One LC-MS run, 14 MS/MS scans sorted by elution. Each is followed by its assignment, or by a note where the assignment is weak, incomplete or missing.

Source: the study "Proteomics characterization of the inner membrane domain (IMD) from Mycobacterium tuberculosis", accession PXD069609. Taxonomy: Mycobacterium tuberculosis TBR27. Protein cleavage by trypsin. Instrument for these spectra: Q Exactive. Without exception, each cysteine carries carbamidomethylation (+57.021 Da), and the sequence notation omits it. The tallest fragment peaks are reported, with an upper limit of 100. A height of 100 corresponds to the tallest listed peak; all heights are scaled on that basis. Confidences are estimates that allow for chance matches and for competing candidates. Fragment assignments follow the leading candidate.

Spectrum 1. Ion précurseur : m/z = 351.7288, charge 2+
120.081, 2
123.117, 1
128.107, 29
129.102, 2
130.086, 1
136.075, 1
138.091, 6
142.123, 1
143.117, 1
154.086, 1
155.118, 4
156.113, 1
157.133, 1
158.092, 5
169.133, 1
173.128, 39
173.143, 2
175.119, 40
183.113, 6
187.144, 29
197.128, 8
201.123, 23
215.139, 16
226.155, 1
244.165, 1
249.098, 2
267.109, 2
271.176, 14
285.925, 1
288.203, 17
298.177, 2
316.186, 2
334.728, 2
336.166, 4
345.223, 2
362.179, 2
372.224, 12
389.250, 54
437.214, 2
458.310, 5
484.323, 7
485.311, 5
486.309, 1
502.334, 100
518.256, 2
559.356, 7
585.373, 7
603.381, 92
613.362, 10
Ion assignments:
129.102 → y1-H2O
130.086 → y1-NH3
201.123 → y2-NH3
485.311 → b5
486.309 → b5 iso1
Matches: {"LKVGSAK": 0.55}

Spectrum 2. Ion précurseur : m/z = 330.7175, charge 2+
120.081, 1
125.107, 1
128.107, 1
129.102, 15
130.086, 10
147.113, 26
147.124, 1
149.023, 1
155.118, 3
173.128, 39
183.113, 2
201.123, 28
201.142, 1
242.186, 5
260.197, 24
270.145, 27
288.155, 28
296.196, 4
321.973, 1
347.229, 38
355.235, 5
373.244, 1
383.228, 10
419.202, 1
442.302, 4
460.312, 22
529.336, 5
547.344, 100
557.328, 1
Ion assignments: -
Matches: unassigned

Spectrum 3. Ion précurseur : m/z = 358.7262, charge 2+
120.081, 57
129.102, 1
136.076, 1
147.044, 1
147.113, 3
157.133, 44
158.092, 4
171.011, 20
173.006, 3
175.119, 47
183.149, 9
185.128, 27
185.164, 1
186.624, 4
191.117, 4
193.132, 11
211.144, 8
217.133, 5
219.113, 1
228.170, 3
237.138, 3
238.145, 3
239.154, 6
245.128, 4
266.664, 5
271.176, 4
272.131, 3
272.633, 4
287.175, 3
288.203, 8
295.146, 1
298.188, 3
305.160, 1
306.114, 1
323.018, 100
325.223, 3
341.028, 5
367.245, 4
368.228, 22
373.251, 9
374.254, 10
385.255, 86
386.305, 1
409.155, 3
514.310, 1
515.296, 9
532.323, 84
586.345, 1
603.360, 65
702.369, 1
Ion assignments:
157.133 → a2
158.092 → y1-NH3
175.119 → y1
185.128 → b2
228.170 → a3
266.664 → y5++
287.175 → internal TGK
514.310 → y5-H2O
515.296 → y5-NH3
532.323 → y5
603.360 → y6
Matches: {"IAATGKR": 0.45}

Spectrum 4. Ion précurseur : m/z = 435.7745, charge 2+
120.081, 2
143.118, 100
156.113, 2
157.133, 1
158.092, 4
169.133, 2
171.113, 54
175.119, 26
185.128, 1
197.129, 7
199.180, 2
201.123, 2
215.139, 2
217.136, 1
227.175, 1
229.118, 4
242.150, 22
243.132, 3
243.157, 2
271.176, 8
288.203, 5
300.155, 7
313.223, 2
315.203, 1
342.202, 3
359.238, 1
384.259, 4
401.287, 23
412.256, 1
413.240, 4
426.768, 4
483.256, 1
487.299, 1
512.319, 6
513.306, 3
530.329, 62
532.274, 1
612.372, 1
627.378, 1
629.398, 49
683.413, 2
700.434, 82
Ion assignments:
143.118 → a2
157.133 → internal LA-CO
158.092 → y1-NH3
171.113 → b2
175.119 → y1
185.128 → internal LA
199.180 → internal LL-CO
201.123 → internal VE-CO
215.139 → internal EL-CO
227.175 → internal LL
229.118 → internal VE
242.150 → b3
243.132 → internal EL
243.157 → b3 iso1
271.176 → y2-NH3
288.203 → y2
300.155 → internal AVE
315.203 → y5++
342.202 → internal VEL
384.259 → y3-NH3
401.287 → y3
413.240 → internal LAVE
426.768 → prec-H2O++
512.319 → y4-H2O
513.306 → y4-NH3
530.329 → y4
612.372 → y5-NH3
629.398 → y5
683.413 → y6-NH3
700.434 → y6
Matches: {"GLAVELLR": 0.99}
Mass error: +1.1 ppm
Share of listed intensity explained: 96%

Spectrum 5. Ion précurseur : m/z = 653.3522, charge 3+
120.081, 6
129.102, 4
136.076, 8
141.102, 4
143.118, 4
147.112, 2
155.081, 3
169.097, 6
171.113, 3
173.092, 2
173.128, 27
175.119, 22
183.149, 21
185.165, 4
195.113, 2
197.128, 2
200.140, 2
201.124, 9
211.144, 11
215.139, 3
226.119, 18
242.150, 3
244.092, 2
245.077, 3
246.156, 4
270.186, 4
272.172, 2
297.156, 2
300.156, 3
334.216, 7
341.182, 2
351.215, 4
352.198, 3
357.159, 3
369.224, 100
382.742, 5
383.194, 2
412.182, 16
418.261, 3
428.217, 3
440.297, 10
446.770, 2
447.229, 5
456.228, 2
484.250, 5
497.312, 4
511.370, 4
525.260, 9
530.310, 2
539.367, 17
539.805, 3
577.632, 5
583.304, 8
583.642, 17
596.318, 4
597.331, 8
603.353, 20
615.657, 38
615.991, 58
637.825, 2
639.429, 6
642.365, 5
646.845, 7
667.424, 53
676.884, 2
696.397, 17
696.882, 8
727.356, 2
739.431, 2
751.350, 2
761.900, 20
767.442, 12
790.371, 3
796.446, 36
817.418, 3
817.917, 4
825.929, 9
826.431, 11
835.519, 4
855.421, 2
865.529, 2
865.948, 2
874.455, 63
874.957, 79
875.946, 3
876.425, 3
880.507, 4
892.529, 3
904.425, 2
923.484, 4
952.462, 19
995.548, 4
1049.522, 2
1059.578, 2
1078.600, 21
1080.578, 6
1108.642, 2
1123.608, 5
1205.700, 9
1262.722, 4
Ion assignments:
175.119 → y1
183.149 → a2
211.144 → b2
244.092 → internal ADG
357.159 → internal PQM
456.228 → internal PQMV
583.304 → y16+++
615.657 → y17+++
615.991 → y17+++ iso1
642.365 → y5
646.845 → y12++
739.431 → y6
761.900 → y14++
796.446 → y7
817.418 → y15-NH3++
817.917 → y15-NH3++ iso1
825.929 → y15++
826.431 → y15++ iso1
865.948 → y16-NH3++
874.455 → y16++
874.957 → y16++ iso1
Matches: {"LPPQMVGRPADGPPAWLR": 0.98}
Mass error: -0.4 ppm
Share of listed intensity explained: 41%

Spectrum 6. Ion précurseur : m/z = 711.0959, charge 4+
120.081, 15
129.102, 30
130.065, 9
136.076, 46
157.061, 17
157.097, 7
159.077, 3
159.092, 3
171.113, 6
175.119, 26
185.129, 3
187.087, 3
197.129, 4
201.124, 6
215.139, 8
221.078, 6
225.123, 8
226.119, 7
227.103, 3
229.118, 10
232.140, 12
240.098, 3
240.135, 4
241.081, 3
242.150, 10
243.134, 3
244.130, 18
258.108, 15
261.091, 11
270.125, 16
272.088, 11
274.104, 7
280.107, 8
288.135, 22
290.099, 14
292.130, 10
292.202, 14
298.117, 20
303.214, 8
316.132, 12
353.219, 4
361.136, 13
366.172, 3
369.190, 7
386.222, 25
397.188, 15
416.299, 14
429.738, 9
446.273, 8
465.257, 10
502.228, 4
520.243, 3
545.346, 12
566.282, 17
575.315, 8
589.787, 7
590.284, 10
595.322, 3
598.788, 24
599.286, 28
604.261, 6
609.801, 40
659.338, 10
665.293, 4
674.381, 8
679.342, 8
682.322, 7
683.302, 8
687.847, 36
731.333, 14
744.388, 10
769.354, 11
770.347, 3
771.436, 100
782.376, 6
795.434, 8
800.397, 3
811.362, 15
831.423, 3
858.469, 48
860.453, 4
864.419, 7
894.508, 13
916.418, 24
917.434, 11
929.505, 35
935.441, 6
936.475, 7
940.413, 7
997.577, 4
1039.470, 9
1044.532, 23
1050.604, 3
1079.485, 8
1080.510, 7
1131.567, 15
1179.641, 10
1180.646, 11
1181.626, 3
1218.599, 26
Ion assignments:
120.081 → imm. F
129.102 → internal GV-CO
136.076 → imm. Y
157.097 → internal GV
159.077 → internal AS
159.092 → imm. W
171.113 → internal LG
175.119 → y1
201.124 → internal VE-CO
215.139 → internal EL-CO
225.123 → internal EL-H2O
227.103 → internal PE
229.118 → internal VE
240.098 → internal QE-H2O
243.134 → internal EL
244.130 → internal KD
258.108 → internal QE
272.088 → internal SSD-H2O
274.104 → internal SDA
288.135 → a2
290.099 → internal SSD
292.130 → internal YQ
298.117 → b2-H2O
303.214 → y2
316.132 → b2
361.136 → internal SSDA
386.222 → y6++
397.188 → b3-H2O
416.299 → y3
429.738 → y7++
465.257 → y8++
520.243 → internal EKDF
545.346 → y4
566.282 → y10++
609.801 → y11++
659.338 → y12++
674.381 → y5
687.847 → y13++
744.388 → y14++
769.354 → b6-H2O
770.347 → b6-H2O iso1
771.436 → y6
800.397 → y15-NH3++
858.469 → y7
864.419 → y16-NH3++
916.418 → b7-H2O
917.434 → b7-H2O iso1
929.505 → y8
1044.532 → y9
1079.485 → b8-H2O
1131.567 → y10
1218.599 → y11
Matches: {"EWVEKDFYQELGVSSDASPEEIKR": 0.99}
Mass error: +1.4 ppm
Share of listed intensity explained: 68%

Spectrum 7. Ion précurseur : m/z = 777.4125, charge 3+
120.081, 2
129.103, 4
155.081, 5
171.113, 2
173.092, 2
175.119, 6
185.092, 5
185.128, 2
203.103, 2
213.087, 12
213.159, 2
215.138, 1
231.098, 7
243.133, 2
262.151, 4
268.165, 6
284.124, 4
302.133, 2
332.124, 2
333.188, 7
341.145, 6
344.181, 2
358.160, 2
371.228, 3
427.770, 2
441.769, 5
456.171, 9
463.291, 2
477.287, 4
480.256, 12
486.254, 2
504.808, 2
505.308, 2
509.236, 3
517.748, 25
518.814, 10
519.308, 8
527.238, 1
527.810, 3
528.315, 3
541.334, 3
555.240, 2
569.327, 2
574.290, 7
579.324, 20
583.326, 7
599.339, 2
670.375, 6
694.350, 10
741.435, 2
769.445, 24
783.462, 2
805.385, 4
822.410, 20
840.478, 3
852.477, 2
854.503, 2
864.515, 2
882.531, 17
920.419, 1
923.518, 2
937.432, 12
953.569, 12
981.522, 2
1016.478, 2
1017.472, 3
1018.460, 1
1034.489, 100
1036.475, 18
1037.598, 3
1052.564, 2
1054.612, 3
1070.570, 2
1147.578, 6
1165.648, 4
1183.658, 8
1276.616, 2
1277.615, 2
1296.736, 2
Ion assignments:
120.081 → imm. F
155.081 → internal AT-H2O
171.113 → b2
173.092 → internal AT
175.119 → y1
185.092 → internal PD-CO
185.128 → internal LA
203.103 → internal TE-CO
213.087 → internal PD
213.159 → internal VL
215.138 → internal EL-CO
231.098 → internal TE
243.133 → internal EL
262.151 → y2
284.124 → internal ATE-H2O
302.133 → internal ATE
333.188 → y3
341.145 → internal PDQ
344.181 → internal TEL
358.160 → internal EEV
371.228 → internal LKE
441.769 → b8++
456.171 → internal PDQD
477.287 → b9++
480.256 → y4
486.254 → internal KEEV
509.236 → y9-NH3++
517.748 → y9++
527.810 → b10++
528.315 → b10++ iso1
541.334 → b5
555.240 → internal PDQDV
574.290 → y10++
579.324 → y5
583.326 → b11-H2O++
670.375 → b6
694.350 → y6
769.445 → b7
805.385 → y7-NH3
822.410 → y7
864.515 → b8-H2O
882.531 → b8
920.419 → y8-NH3
937.432 → y8
953.569 → b9
1016.478 → y9-H2O
1017.472 → y9-NH3
1018.460 → y9-NH3 iso1
1034.489 → y9
1054.612 → b10
1147.578 → y10
1165.648 → b11-H2O
1183.658 → b11
1276.616 → y11
1277.615 → y11 iso1
1296.736 → b12
Matches: {"LGLKEEVLATELPDQDVFASR": 0.99}
Mass error: -0.4 ppm
Share of listed intensity explained: 84%

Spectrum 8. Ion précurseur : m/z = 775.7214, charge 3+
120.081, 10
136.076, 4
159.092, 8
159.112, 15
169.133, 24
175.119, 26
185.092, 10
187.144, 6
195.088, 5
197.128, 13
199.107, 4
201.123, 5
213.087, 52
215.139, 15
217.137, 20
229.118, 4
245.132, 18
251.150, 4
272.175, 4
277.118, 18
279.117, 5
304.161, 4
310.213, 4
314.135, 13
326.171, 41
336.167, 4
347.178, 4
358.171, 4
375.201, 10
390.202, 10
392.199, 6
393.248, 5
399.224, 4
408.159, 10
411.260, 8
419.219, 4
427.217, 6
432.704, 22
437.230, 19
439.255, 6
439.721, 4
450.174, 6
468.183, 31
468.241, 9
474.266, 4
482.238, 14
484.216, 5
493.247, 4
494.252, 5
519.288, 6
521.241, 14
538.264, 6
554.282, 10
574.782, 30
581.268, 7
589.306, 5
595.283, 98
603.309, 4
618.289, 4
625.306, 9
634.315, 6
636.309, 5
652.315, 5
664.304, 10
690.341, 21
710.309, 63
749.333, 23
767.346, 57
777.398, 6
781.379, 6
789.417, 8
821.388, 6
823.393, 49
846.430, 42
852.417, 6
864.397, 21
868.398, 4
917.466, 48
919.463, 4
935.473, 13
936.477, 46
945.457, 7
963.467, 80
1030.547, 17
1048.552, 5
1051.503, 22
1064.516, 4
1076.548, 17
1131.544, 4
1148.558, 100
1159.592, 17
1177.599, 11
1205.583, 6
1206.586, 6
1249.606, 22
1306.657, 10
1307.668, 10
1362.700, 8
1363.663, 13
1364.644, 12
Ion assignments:
136.076 → imm. Y
159.092 → imm. W
169.133 → internal PV-CO
175.119 → y1
185.092 → internal DP-CO
187.144 → internal IT-CO
195.088 → internal HG
197.128 → internal PV
199.107 → internal TP
201.123 → internal DL-CO
213.087 → internal DP
215.139 → internal IT
229.118 → internal DL
251.150 → internal LH
272.175 → a2
304.161 → y2
310.213 → internal PVI
314.135 → internal TPD
326.171 → internal PDL
358.171 → y3-NH3
375.201 → y3
399.224 → internal LLDG
411.260 → internal PVIT
419.219 → b3-H2O
427.217 → internal ITPD
432.704 → b8++
437.230 → b3
439.255 → internal PDLL
482.238 → b9++
494.252 → b4
538.264 → y4
554.282 → internal PDLLD
574.782 → y10++
589.306 → b11++
625.306 → y11++
634.315 → b6-H2O
652.315 → b6
710.309 → y6
749.333 → b7-H2O
767.346 → b7
823.393 → y7
864.397 → b8
935.473 → a9
936.477 → y8
945.457 → b9-H2O
963.467 → b9
1048.552 → a10
1051.503 → y9
1076.548 → b10
1148.558 → y10
1159.592 → b11-H2O
1177.599 → b11
1249.606 → y11
1362.700 → y12
Matches: {"WLHGTGDPVITPDLLDGYAER": 0.98}
Mass error: -0.6 ppm
Share of listed intensity explained: 63%

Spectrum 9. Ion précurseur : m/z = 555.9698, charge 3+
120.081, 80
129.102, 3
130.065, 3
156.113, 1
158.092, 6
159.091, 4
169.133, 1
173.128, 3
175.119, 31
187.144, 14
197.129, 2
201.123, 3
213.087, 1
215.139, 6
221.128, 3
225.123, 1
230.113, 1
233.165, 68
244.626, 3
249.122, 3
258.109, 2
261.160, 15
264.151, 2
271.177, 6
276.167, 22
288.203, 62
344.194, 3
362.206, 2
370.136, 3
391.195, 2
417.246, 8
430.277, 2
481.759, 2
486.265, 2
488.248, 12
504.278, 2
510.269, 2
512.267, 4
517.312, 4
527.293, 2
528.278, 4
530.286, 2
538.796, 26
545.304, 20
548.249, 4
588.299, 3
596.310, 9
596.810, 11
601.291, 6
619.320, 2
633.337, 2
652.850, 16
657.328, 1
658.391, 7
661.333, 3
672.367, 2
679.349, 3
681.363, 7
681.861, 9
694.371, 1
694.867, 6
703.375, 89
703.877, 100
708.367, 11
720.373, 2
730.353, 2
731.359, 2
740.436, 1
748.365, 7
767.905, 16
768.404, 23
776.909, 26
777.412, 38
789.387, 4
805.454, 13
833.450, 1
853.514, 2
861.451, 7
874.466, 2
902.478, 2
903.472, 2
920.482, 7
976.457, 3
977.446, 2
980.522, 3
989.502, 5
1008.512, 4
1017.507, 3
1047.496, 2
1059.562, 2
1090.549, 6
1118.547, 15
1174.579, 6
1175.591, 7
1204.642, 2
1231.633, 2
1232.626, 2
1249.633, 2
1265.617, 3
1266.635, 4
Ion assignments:
120.081 → imm. F
158.092 → y1-NH3
175.119 → y1
187.144 → internal TL-CO
197.129 → internal TL-H2O
215.139 → internal TL
221.128 → internal FT-CO
230.113 → internal QE-CO
233.165 → a2
249.122 → internal FT
258.109 → internal QE
261.160 → b2
264.151 → y4-H2O++
271.177 → y2-NH3
288.203 → y2
344.194 → b3-H2O
362.206 → b3
417.246 → y3
486.265 → internal TLDR
527.293 → y4-H2O
528.278 → y4-NH3
530.286 → y8-NH3++
538.796 → y8++
545.304 → y4
596.310 → y9++
596.810 → y9++ iso1
652.850 → y10++
658.391 → y5
694.371 → y11-H2O++
694.867 → y11-NH3++
703.375 → y11++
703.877 → y11++ iso1
767.905 → y12-H2O++
768.404 → y12-H2O++ iso1
776.909 → y12++
777.412 → y12++ iso1
805.454 → y6
833.450 → prec++
861.451 → b7
902.478 → y7-H2O
920.482 → y7
980.522 → a8
1008.512 → b8
1059.562 → y8-NH3
1174.579 → y9-NH3
1175.591 → y9-NH3 iso1
1232.626 → b10-NH3
Matches: {"LFTLDRDFIQEIR": 0.90}
Mass error: -0.6 ppm
Share of listed intensity explained: 79%

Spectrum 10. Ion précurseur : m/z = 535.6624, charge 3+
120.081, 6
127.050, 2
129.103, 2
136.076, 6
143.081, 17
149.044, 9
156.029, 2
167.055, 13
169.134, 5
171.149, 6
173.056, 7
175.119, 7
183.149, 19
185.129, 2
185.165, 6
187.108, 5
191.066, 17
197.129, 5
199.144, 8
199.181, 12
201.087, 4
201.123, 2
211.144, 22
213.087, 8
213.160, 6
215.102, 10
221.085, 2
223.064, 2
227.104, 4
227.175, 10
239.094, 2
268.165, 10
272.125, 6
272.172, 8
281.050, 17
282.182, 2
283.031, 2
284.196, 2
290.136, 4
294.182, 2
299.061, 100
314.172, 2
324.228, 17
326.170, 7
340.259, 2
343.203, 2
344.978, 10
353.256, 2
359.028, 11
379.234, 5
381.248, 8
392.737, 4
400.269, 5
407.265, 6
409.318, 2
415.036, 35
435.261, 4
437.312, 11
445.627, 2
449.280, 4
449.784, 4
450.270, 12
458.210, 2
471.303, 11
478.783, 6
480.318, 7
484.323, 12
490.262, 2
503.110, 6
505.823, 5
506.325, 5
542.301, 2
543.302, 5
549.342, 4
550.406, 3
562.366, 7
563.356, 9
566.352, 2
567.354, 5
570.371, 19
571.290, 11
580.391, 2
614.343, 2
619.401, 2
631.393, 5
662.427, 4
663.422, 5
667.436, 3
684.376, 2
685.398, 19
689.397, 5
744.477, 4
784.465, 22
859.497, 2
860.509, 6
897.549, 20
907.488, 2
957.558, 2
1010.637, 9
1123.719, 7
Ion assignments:
143.081 → b2
175.119 → y1
272.125 → b3
272.172 → y2
314.172 → internal VDV
324.228 → internal PLL
340.259 → internal LLL
343.203 → y6++
392.737 → y7++
400.269 → y3
437.312 → internal PLLL
449.280 → y8++
449.784 → y8++ iso1
471.303 → y4
505.823 → y9++
506.325 → y9++ iso1
562.366 → y10++
570.371 → y5
667.436 → y12++
685.398 → y6
784.465 → y7
897.549 → y8
1010.637 → y9
1123.719 → y10
Matches: {"AAEPLLLIVDVAKPR": 0.90}
Mass error: -0.5 ppm
Share of listed intensity explained: 28%

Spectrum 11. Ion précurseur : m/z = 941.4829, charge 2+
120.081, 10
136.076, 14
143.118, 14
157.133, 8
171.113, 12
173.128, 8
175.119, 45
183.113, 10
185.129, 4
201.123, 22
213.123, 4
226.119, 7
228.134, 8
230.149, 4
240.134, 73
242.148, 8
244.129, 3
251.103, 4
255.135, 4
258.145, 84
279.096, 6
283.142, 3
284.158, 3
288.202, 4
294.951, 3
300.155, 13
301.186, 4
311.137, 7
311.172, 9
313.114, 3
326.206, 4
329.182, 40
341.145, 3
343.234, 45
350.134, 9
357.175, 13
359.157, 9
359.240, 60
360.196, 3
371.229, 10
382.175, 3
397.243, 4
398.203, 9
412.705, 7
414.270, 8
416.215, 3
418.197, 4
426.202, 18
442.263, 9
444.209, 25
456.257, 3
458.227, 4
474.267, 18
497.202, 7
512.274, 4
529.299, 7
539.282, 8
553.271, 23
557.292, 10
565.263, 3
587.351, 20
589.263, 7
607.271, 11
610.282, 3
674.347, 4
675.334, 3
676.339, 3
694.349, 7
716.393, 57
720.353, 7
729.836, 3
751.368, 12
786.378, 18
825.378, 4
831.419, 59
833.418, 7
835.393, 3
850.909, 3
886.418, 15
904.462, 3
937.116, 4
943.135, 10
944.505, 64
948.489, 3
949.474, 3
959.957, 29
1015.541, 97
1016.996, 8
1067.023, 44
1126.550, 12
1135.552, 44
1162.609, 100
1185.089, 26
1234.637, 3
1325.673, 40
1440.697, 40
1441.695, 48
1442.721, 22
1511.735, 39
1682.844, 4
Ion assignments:
120.081 → imm. F
136.076 → imm. Y
143.118 → internal GL-CO
157.133 → internal LA-CO
171.113 → internal GL
173.128 → a2
175.119 → y1
183.113 → b2-H2O
185.129 → internal LA
201.123 → b2
230.149 → a3
240.134 → b3-H2O
242.148 → internal GLA
251.103 → internal DY-CO
258.145 → b3
279.096 → internal DY
283.142 → internal YF-CO
288.202 → y2
300.155 → internal LAD
311.137 → internal YF
329.182 → internal SGLA
343.234 → a4
350.134 → internal ADY
357.175 → internal GLAD
359.240 → y3
371.229 → b4
382.175 → internal YFA
414.270 → a5
442.263 → b5
456.257 → y4-H2O
474.267 → y4
497.202 → internal ADYF
529.299 → a6
539.282 → b6-H2O
557.292 → b6
587.351 → y5
716.393 → y6
720.353 → b7
831.419 → y7
944.505 → y8
1015.541 → y9
1162.609 → y10
1325.673 → y11
1440.697 → y12
1441.695 → y12 iso1
1442.721 → y12 iso2
1511.735 → y13
Matches: {"ISGLADYFALDELDAIR": 0.99}
Mass error: -0.4 ppm
Share of listed intensity explained: 72%

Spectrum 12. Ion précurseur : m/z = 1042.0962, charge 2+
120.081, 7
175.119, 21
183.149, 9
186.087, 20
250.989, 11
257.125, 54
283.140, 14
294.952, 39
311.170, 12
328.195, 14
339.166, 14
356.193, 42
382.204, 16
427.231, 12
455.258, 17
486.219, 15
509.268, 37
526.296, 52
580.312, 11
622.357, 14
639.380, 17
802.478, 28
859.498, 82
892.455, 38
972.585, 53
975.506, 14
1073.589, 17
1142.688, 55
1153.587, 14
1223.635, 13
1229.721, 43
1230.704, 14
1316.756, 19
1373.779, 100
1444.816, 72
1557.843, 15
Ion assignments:
175.119 → y1
186.087 → b2
257.125 → b3
328.195 → a4
339.166 → b4-NH3
356.193 → b4
455.258 → b5
509.268 → b6-NH3
526.296 → b6
622.357 → b7-NH3
639.380 → b7
802.478 → y8
859.498 → y9
972.585 → y10
1142.688 → y12
1229.721 → y13
1316.756 → y14
1373.779 → y15
1444.816 → y16
Matches: {"ANAVVAIAGSSGLIGSALTAALR": 0.99}
Mass error: -0.9 ppm
Share of listed intensity explained: 74%

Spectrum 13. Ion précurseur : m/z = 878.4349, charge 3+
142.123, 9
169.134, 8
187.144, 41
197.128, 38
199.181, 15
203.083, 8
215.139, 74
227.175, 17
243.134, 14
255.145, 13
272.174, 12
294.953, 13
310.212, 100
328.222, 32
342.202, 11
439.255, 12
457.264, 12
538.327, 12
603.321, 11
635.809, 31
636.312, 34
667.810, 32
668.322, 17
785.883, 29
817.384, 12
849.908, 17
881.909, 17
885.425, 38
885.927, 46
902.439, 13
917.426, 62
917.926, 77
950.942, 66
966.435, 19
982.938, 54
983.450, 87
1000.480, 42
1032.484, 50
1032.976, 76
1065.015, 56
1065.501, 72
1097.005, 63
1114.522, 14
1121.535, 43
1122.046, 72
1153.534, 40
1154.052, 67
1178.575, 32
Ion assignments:
187.144 → a2
197.128 → b2-H2O
215.139 → b2
255.145 → y2-NH3
272.174 → y2
310.212 → b3-H2O
328.222 → b3
342.202 → internal LEV
457.264 → internal TILE
603.321 → y5
635.809 → y11-CH4SO++
636.312 → y11-CH4SO++ iso1
667.810 → y11++
668.322 → y11++ iso1
817.384 → y14++
849.908 → y15-CH4SO++
881.909 → y15++
885.425 → y16-CH4SO++
885.927 → y16-CH4SO++ iso1
902.439 → y8-CH4SO
917.426 → y16++
917.926 → y16++ iso1
950.942 → y17-CH4SO++
966.435 → y8
982.938 → y17++
983.450 → y17++ iso1
1000.480 → y18-CH4SO++
1032.484 → y18++
1032.976 → y18++ iso1
1065.015 → y19-CH4SO++
1065.501 → y19-CH4SO++ iso1
1097.005 → y19++
1114.522 → y10-CH4SO
1121.535 → y20-CH4SO++
1122.046 → y20-CH4SO++ iso1
1153.534 → y20++
1154.052 → y20++ iso1
Matches: {"LTILEVMAEAIDRPDEM[+15.9949]SPYAPR": 0.99}
Mass error: -1.8 ppm
Share of listed intensity explained: 90%

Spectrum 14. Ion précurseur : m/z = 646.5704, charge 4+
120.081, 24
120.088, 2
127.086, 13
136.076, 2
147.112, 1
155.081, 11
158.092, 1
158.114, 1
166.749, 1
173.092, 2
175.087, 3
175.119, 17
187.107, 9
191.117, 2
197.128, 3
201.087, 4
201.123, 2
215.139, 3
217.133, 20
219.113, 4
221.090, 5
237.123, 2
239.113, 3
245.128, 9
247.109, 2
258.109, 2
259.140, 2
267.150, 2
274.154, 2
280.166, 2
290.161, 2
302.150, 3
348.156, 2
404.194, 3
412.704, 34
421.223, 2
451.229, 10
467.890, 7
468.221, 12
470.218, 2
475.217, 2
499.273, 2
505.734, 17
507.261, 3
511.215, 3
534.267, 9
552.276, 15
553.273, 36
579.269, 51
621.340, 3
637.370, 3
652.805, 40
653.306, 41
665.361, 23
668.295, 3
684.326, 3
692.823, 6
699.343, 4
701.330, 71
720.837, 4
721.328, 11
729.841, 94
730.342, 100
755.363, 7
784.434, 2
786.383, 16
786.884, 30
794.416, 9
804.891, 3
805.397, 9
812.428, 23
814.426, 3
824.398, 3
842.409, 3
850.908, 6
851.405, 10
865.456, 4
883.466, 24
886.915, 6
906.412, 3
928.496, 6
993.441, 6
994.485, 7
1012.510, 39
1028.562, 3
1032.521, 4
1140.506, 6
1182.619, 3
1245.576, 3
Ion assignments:
120.081 → imm. F
127.086 → internal GP-CO
136.076 → imm. Y
155.081 → internal GP
158.092 → y1-NH3
173.092 → internal AE-CO
175.119 → y1
187.107 → a2
191.117 → internal FA-CO
197.128 → internal TL-H2O
201.087 → internal AE
215.139 → internal TL
217.133 → internal PF-CO
219.113 → internal FA
221.090 → internal GY
239.113 → internal HT
245.128 → internal PF
259.140 → y2-NH3
302.150 → internal GPF
348.156 → internal FAE
404.194 → y7-NH3++
412.704 → y7++
421.223 → y3-H2O
451.229 → b4
467.890 → y12+++
468.221 → y12+++ iso1
470.218 → y8++
499.273 → internal HTLF
505.734 → y9++
534.267 → b5-H2O
552.276 → b5
553.273 → y5
579.269 → y10++
637.370 → a6
652.805 → y11++
653.306 → y11++ iso1
665.361 → b6
668.295 → y6
692.823 → y12-NH3++
701.330 → y12++
720.837 → y13-H2O++
721.328 → y13-NH3++
729.841 → y13++
730.342 → y13++ iso1
784.434 → a7
786.383 → y14++
786.884 → y14++ iso1
794.416 → b7-H2O
812.428 → b7
824.398 → y7
850.908 → y15++
851.405 → y15++ iso1
865.456 → b8-H2O
883.466 → b8
993.441 → y9-NH3
1012.510 → b9
1140.506 → y10-NH3
1182.619 → b11
Matches: {"DVVHTLFAEIGPFFADRDGGYTR": 0.99}
Mass error: -1.1 ppm
Share of listed intensity explained: 90%